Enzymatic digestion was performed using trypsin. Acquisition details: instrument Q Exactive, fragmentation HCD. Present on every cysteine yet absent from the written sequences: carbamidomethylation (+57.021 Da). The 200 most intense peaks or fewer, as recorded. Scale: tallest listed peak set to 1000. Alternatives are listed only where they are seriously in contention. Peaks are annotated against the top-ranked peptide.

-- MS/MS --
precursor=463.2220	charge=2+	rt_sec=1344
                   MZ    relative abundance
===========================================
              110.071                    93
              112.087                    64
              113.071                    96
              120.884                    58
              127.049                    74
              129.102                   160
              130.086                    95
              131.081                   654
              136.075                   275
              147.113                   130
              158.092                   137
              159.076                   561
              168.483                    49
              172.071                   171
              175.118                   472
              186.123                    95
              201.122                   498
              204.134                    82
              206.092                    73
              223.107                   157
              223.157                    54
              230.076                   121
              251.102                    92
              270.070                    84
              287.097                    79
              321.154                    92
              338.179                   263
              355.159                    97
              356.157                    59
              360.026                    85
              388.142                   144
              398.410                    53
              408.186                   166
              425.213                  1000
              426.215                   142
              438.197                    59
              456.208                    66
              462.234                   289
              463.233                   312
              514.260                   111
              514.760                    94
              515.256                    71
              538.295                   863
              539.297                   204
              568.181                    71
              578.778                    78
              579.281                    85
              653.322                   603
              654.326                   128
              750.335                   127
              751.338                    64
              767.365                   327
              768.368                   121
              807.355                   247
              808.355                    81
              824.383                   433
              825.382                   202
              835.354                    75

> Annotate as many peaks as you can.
{"112.087": "imm(R-NH3)", "131.081": "a2", "136.075": "imm(Y)", "158.092": "y1-NH3", "159.076": "b2", "172.071": "internal GN", "175.118": "y1", "201.122": "internal LS", "223.107": "internal SY-CO", "230.076": "internal ND", "251.102": "internal SY", "287.097": "internal GND", "321.154": "y2-NH3", "338.179": "y2", "388.142": "b4", "408.186": "y3-NH3", "425.213": "y3", "426.215": "y3 isotope", "538.295": "y4", "539.297": "y4 isotope", "653.322": "y5", "654.326": "y5 isotope", "750.335": "y6-NH3", "751.338": "y6-NH3 isotope", "767.365": "y6", "768.368": "y6 isotope", "807.355": "y7-NH3", "808.355": "y7-NH3 isotope", "824.383": "y7", "825.382": "y7 isotope"}

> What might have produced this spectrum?
TGNDLSYR 0.99

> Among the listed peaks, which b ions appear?
b2 and b4.

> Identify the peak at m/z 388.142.
At m/z 388.142 the ion is b4, which denotes the first 4 residues (TGND), charge 1+.